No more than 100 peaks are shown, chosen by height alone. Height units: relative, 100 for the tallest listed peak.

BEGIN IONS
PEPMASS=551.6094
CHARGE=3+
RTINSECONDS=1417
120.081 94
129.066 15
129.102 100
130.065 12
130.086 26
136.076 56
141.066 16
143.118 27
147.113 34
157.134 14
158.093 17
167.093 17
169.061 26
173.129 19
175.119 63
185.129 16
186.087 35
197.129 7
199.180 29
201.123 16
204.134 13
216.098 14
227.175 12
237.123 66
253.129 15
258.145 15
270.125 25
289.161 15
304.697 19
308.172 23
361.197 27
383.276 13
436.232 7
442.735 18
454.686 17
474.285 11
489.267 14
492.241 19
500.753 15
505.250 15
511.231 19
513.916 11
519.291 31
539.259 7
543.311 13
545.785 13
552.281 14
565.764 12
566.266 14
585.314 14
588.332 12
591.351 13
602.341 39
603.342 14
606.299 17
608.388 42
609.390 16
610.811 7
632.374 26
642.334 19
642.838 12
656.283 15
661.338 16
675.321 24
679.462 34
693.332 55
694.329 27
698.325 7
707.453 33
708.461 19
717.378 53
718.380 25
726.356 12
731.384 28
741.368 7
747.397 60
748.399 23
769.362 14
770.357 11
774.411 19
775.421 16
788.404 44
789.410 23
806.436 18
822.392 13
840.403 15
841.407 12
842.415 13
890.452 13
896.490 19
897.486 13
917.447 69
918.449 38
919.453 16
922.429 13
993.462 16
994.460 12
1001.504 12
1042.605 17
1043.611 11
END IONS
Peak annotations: 175.12: y1, 519.29: y5, 632.37: y6, 747.40: y7, 442.74: y8++, 308.17: b2, 698.33: b5, 769.36: b6, 511.23: b8++, 158.09: y1-NH3, 566.27: b4-H2O, 143.12: a1, 741.37: a6, 120.08: immonium F, 748.40: y7 13C
Peptide call: (cam)-LHEFNAHDLSSVAR (uncertain) / LH(cam)EFNAHDLSSVAR (outside chance)
Positional isomers that this scan does not fully resolve.
Neutral mass: 1651.806 Da

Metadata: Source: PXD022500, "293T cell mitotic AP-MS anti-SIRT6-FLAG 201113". Sample source (organism): Homo sapiens. Digestion was done with trypsin. Spectra were acquired by HCD fragmentation; the instrument was Q Exactive HF.